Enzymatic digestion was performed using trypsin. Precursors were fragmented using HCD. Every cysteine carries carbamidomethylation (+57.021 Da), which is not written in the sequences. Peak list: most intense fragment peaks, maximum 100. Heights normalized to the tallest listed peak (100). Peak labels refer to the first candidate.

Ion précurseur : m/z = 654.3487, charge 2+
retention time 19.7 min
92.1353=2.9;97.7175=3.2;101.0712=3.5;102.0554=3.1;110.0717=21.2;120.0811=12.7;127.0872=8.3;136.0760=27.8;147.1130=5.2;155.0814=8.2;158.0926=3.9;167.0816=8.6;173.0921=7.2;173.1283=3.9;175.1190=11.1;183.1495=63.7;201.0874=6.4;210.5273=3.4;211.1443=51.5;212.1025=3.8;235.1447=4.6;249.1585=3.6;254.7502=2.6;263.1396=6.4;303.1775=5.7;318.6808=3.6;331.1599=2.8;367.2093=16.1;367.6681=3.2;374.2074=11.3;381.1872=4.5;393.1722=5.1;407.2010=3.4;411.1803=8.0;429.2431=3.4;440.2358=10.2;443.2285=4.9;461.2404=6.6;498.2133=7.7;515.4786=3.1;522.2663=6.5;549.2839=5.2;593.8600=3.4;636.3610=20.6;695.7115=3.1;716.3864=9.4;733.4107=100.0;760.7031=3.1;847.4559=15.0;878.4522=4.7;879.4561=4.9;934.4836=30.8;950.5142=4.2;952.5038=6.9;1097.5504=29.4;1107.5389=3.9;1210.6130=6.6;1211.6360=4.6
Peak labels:
immonium H 110.0717
immonium Y 136.0760
y1-NH3 158.0926
y1 175.1190
a2 183.1495
b2 211.1443
int(NP) 212.1025
y3 303.1775
y6++ 318.6808
y7++ 367.2093
b3 374.2074
y4 440.2358
b4-H2O 443.2285
b4 461.2404
y10++ 549.2839
y6 636.3610
y7-NH3 716.3864
y7 733.4107
y8 847.4559
y9 934.4836
y10 1097.5504
First choice: PLYSNPPVHGAR (confident)
Modified residues: none
Elemental formula: C59H90N18O16
Matched intensity: 71%
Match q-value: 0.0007
Precursor neutral mass: 1306.683 Da
Residues the ladder does not order: P1-L2, P7-V8, G10-A11